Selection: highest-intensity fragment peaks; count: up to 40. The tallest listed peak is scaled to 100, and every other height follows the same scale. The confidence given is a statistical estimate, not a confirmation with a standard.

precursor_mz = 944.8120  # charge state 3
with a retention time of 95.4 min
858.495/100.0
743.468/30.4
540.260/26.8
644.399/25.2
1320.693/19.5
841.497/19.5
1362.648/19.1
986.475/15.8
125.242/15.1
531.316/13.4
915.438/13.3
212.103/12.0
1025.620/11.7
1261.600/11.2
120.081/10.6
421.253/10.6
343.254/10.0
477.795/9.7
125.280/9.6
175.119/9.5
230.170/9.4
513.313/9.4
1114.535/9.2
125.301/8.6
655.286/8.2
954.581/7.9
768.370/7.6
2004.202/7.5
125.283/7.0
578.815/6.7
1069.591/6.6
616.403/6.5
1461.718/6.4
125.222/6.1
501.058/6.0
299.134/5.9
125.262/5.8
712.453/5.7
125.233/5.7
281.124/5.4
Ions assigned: b6+ at 858.495, b5+ at 743.468, y4+ at 540.260, b4+ at 644.399, y11+ at 1362.648, y8+ at 986.475, b3+ at 531.316, y7+ at 915.438, PN internal at 212.103, y10+ at 1261.600, F immonium at 120.081, b1+ at 343.254, y1+ at 175.119, tag ion at 230.170, y9+ at 1114.535, y5+ at 655.286, y6+ at 768.370, b8+ at 1069.591, a4+ at 616.403, y12+ at 1461.718, PNS internal at 299.134, PNS-H2O internal at 281.124
Suggested sequence: [TMT6plex]-IMGIVDPNSSGAVTFQAFIDFMSR [99%]
Calculated monoisotopic mass: 2831.4189 Da
Intensity explained: 68%
Cleavages seen: 16 of 23
Neutral mass: 2831.414 Da
Stretches of unproven order: M2-G3, P7-N8, S9-A12, F21-S23

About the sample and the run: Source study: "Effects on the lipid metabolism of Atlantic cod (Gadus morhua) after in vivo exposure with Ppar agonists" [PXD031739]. Biological source: Gadus morhua. Experimental condition: material: liver. The peptides result from digestion with trypsin. The instrument in this experiment was Q Exactive; ions were fragmented by HCD.